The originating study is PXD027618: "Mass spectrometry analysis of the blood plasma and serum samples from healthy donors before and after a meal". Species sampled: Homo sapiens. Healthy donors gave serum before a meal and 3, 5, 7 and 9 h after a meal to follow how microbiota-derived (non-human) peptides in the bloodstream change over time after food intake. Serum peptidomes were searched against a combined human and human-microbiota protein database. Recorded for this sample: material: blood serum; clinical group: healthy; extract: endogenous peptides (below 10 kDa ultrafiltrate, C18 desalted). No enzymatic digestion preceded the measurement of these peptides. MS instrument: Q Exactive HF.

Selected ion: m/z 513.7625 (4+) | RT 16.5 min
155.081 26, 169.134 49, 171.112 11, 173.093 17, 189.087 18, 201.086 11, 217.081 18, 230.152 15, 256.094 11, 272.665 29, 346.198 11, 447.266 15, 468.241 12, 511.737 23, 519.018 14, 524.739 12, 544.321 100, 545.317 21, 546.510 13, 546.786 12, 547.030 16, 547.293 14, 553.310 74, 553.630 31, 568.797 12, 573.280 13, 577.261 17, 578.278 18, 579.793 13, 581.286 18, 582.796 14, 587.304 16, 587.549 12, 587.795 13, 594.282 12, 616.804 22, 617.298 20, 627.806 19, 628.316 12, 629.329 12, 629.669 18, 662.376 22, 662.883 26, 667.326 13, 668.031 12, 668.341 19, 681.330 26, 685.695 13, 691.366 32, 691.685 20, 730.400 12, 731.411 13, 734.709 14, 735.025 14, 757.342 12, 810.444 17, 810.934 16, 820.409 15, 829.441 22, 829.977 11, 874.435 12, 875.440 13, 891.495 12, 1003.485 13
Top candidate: TKESSSHHPGIAEFPSRGK (confidence 90%)
Mods: none; Monoisotopic mass: 2051.0185 Da; Intensity explained: 33%; Bond coverage: 8 of 18; Protein match: Fibrinogen alpha chain (FGA, P02671); Organism: Homo sapiens; Precursor neutral mass: 2051.021 Da; Stretches of unproven order: T1-K2, E3-H7, H8-G10, S16-K19
Ion assignments: b2 at 230.152, y5^2 at 272.665, y6^2 at 346.198, y4 at 447.266, internal PGIAE at 468.241, b10^2 at 524.739, y5 at 544.321, y5 isotope at 545.317, b11^2 at 581.286, b12^2 at 616.804, b12^2 isotope at 617.298, b13^2 at 681.330, y6 at 691.366, b7 at 757.342, y7 at 820.409, y8-NH3 at 874.435, y8-NH3 isotope at 875.440, y8 at 891.495